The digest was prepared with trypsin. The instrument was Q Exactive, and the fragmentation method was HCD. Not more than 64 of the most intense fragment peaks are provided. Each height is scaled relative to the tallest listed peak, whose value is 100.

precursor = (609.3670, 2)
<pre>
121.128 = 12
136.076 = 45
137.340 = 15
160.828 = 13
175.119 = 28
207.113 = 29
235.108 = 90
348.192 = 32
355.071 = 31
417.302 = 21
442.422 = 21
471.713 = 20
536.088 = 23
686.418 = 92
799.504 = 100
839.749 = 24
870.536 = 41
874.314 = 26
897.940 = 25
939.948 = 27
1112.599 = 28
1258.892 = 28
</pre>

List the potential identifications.
1. YALALGELLVR | 99%

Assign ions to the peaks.
799.50 (y7) | 686.42 (y6) | 235.11 (b2) | 136.08 (immonium Y) | 870.54 (y8) | 348.19 (b3) | 207.11 (a2) | 175.12 (y1)

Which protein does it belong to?
ADP-ribosylglycohydrolase (THSYN_25595, A0A2K8UEJ7), residues 219 to 229.

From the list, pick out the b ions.
b2 and b3.